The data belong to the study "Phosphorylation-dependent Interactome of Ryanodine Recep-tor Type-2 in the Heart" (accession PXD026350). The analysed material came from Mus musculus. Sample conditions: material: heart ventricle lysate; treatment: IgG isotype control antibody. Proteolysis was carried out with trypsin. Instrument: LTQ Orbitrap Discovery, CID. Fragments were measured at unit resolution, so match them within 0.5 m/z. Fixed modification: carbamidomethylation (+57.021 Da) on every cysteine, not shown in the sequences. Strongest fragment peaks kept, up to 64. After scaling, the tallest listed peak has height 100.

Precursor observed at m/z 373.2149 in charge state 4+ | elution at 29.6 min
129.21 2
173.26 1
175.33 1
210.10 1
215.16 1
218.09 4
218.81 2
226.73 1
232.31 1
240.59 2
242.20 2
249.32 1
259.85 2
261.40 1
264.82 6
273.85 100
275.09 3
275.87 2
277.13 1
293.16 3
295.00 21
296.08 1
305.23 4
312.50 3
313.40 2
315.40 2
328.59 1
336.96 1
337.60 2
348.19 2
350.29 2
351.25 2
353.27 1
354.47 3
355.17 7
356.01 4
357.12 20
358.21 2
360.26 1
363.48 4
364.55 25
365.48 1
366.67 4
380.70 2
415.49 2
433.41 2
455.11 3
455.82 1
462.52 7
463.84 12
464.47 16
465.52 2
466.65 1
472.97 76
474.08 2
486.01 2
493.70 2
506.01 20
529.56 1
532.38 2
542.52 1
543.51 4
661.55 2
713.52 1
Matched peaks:
mz,ion
305.23,y3 +TGK
273.85,y5++ +IK
506.01,y9++
472.97,b8++
463.84,b8-H2O++
357.12,b6-H2O++ or b6-NH3++
Peptide call: KHTLSYVDIKTGK, 98%
Calculated monoisotopic mass: 1488.8300 Da
Error: +0.3 ppm
Bond coverage: 3 of 12
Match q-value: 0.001
Protein match: Succinate dehydrogenase [ubiquinone] flavoprotein subunit, mitochondrial (Sdha, Q8K2B3)
Protein positions: 624-636
Measured neutral mass: 1488.830 Da